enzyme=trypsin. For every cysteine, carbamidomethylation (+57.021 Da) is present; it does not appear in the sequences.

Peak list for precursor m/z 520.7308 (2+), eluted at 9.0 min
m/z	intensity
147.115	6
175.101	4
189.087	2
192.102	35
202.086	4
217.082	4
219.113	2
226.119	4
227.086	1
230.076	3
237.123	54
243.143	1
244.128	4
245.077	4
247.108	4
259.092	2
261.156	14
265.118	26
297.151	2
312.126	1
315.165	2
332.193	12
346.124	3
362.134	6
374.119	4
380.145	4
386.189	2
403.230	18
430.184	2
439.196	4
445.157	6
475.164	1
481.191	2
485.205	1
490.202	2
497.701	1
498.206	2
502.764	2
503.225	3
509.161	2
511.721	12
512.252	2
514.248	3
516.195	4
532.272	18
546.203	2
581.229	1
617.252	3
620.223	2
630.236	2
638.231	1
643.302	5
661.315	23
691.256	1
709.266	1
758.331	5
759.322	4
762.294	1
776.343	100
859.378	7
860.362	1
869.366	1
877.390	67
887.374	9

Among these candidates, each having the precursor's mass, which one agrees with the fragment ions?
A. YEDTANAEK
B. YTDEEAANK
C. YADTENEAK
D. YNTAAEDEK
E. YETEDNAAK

B, i.e. YTDEEAANK. The matched b and y ions number 4 for A, 13 for B, 3 for C, 3 for D and 5 for E.

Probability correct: 99%
Annotated peaks:
147.115 y1
189.087 internal TD-CO
217.082 internal TD
237.123 a2
243.143 y2-H2O
244.128 y2-NH3
245.077 internal DE
247.108 b2-H2O
259.092 internal EE
261.156 y2
265.118 b2
315.165 y3-NH3
332.193 y3
346.124 internal TDE
362.134 b3-H2O
374.119 internal DEE
380.145 b3
403.230 y4
439.196 y8^2+
445.157 internal DEEA
475.164 internal TDEE
511.721 p-H2O^2+
532.272 y5
620.223 b5-H2O
638.231 b5
643.302 y6-H2O
661.315 y6
691.256 b6-H2O
709.266 b6
758.331 y7-H2O
759.322 y7-NH3
762.294 b7-H2O
776.343 y7
859.378 y8-H2O
860.362 y8-NH3
877.390 y8